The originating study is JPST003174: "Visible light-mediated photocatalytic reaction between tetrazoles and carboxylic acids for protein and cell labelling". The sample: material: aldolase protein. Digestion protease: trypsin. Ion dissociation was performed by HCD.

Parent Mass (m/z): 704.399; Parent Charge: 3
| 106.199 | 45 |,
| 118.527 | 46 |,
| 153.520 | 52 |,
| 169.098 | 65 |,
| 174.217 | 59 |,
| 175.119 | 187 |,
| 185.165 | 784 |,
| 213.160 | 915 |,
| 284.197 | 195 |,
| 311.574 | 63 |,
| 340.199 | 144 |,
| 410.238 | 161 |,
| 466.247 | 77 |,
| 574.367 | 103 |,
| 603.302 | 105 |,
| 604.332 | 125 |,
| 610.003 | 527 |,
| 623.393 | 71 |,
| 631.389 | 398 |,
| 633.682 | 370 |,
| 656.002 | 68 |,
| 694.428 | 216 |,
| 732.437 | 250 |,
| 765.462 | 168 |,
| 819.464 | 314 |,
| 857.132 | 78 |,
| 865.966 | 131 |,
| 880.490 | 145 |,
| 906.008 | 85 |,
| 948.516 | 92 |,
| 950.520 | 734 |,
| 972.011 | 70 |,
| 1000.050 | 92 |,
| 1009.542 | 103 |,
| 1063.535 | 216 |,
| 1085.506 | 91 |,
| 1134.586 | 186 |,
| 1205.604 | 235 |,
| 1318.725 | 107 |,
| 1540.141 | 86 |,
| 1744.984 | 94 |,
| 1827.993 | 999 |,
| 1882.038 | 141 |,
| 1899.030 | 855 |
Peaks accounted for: y1 = 175.119 | y5 = 574.367 | y6 = 631.389 | y7 = 732.437 | y8 = 819.464 | y8^2+ = 410.238 | y9 = 948.516 | y10 = 1063.535 | y11 = 1134.586 | y12 = 1205.604 | y12^2+ = 603.302 | y17^2+ = 865.966 | y18 = 1827.993 | y18^3+ = 610.003 | y19 = 1899.030 | y19^3+ = 633.682 | b2 = 213.160 | b3 = 284.197 | b6 = 623.393 | y9-NH3^2+ = 466.247 | a2 = 185.165 | int(AP) = 169.098 | int(PGK(+57.02)) = 340.199
Proposed sequence: IVAPGK(+57.02)GILAADESTGSIAKR
Confidence: 65%
Precursor neutral mass: 2110.175 Da